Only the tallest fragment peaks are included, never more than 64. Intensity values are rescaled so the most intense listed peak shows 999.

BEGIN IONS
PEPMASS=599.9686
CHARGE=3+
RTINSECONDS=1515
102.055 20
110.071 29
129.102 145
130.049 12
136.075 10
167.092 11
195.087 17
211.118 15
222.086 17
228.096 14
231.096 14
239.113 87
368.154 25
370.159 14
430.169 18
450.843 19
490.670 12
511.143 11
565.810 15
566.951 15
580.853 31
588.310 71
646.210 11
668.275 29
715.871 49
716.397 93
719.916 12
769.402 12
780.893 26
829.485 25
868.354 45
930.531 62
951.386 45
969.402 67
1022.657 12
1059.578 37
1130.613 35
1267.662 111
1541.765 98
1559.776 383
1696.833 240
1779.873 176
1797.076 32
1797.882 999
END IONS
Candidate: THEYHAETIKNVREA (confidence 99%)
Modified residues: none
Molecular formula: C77H120N24O26
Calculated mass: 1796.8806 Da
Precursor mass error: +1.9 ppm
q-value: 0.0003
Measured neutral mass: 1796.884 Da
Residues whose order the peaks leave open: N11-A15
Annotation:
m/z 102.055: imm(E)
m/z 110.071: imm(H)
m/z 136.075: imm(Y)
m/z 211.118: a2
m/z 231.096: internal ET
m/z 239.113: b2
m/z 368.154: b3
m/z 370.159: b6^2
m/z 430.169: internal HEY
m/z 565.810: y10^2
m/z 588.310: y5
m/z 668.275: b5
m/z 715.871: y12^2
m/z 716.397: y6
m/z 829.485: y7
m/z 868.354: b7
m/z 930.531: y8
m/z 951.386: b8-H2O
m/z 969.402: b8
m/z 1059.578: y9
m/z 1130.613: y10
m/z 1267.662: y11
m/z 1541.765: y13-H2O
m/z 1559.776: y13
m/z 1696.833: y14
m/z 1797.882: parent

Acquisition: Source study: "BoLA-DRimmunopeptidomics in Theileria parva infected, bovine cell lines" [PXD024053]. Derived from Bos taurus. Cell lysis, BoLA-I depletion then BoLA-DR immunoaffinity capture (ILA-21), acid elution, RP-HPLC fractionation with odd/even pooling; nanoLC-MS/MS on PepMap C18, HCD top20 on Orbitrap Fusion Lumos or Q Exactive HF-X. The spectra come from peptides that were not subjected to protease digestion.